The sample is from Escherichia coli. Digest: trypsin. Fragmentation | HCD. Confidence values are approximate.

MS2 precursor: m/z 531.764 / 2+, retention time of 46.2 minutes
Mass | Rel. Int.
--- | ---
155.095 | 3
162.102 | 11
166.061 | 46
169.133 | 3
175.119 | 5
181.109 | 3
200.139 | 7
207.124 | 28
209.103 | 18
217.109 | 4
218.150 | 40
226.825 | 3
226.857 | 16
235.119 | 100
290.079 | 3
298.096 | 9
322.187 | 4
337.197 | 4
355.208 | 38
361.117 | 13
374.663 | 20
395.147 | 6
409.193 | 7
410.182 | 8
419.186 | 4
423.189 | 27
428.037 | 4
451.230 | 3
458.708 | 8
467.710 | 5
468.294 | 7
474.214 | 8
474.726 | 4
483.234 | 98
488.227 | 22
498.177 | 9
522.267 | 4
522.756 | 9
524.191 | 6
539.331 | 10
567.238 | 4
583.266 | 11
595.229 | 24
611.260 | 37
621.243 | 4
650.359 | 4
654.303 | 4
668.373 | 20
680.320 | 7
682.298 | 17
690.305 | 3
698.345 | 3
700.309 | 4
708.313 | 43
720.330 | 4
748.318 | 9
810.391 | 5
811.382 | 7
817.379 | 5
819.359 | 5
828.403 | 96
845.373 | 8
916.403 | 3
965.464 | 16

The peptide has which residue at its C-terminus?
Lysine (K)

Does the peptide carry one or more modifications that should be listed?
Yes; carbamidomethylation on C3.

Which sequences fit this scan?
1. PHC(cam)EAIHAK - almost certain

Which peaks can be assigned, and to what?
[(235.12, "b2"), (483.23, "y8(2+)"), (828.40, "y7"), (708.31, "b6"), (218.15, "y2"), (355.21, "y3"), (207.12, "a2"), (423.19, "b7(2+)"), (595.23, "b5"), (668.37, "y6"), (209.10, "int HA"), (965.46, "y8"), (361.12, "int C(cam)EA"), (539.33, "y5"), (522.76, "parent-H2O(2+)"), (298.10, "int HC(cam)"), (498.18, "int HC(cam)EA"), (845.37, "b7"), (458.71, "b8(2+)"), (680.32, "a6"), (200.14, "y2-H2O"), (811.38, "y7-NH3"), (468.29, "y4"), (524.19, "b4"), (395.15, "b3"), (810.39, "y7-H2O"), (817.38, "a7"), (337.20, "y3-H2O"), (322.19, "int AIH"), (650.36, "y6-H2O"), (567.24, "a5"), (217.11, "b2-H2O"), (474.73, "y8-NH3(2+)"), (290.08, "int C(cam)E"), (690.31, "b6-H2O"), (451.23, "int EAIH"), (916.40, "b8"), (181.11, "int HA-CO")]

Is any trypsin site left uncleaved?
There are none.

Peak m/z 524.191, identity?
m/z: 524.191 | Ion: b4 | Description: the first 4 residues (PHCE), charge 1+

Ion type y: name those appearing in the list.
y2, y3, y4, y5, y6, y7 and y8.

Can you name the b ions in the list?
b2, b3, b4, b5, b6, b7 and b8.